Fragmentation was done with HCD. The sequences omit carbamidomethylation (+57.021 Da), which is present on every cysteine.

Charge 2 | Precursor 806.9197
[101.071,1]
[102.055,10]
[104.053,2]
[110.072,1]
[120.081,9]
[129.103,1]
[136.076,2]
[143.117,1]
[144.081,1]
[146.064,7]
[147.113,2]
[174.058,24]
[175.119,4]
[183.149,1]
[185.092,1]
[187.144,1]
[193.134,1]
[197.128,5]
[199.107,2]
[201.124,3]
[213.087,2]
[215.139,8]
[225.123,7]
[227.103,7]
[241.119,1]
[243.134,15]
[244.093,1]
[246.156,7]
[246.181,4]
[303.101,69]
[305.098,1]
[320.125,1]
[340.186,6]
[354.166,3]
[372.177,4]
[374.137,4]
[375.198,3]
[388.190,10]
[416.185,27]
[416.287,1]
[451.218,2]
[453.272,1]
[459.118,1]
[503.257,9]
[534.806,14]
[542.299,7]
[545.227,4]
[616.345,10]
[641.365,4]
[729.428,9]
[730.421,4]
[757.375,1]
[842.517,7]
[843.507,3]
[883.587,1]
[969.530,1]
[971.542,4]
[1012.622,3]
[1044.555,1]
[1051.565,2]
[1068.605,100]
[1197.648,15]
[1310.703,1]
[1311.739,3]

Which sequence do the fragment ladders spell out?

The precursor has m/z 806.9197 and charge 2+, which gives a neutral mass of 1611.825 Da.

With water plus a proton (19.018) as the starting point, the y ladder from the C-terminus reads:
y1 175.119: +156.101 = R
y2 246.156: +71.037 = A
y3 375.198: +129.042 = E
y4 503.257: +128.059 = Q
y5 616.345: +113.088 = L/I
y6 729.428: +113.083 = L/I
y7 842.517: +113.089 = L/I
y9 1068.605: +226.088 = possibly E + P (order not shown)
y10 1197.648: +129.043 = E
Remaining mass between the last y ion and MH+: 415.18 = an unresolved gap

b-ion series, N-terminus onward, starting at 1.007 (a proton):
b1 174.058: +173.051 = M with the terminal +42.01
b2 303.101: +129.043 = E
b3 416.185: +113.084 = L/I
b4 545.227: +129.042 = E

So far the sequence reads (ac)-MELE[226.088]LLLQEAR, with masses in place of the unread parts. L = Leu or Ile.

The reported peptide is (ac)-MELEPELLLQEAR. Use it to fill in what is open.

The gap of 226.088 is PE, calculated 226.095.
Total: 1611.818 Da calculated, 1611.825 Da from the precursor.

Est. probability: 0.99
Interpreted peaks: 101.071 Imm-Q, 102.055 Imm-E, 104.053 Imm-M, 146.064 a1, 174.058 b1, 175.119 y1, 199.107 internal-EP-CO, 215.139 internal-EL-CO, 225.123 internal-EL-H2O, 227.103 internal-EP, 243.134 internal-EL, 246.156 y2, 303.101 b2, 340.186 internal-LEP, 354.166 internal-ELE-H2O, 372.177 internal-ELE, 375.198 y3, 388.190 a3, 416.185 b3, 453.272 internal-PELL, 503.257 y4, 534.806 y9++, 545.227 b4, 616.345 y5, 729.428 y6, 842.517 y7, 1068.605 y9, 1197.648 y10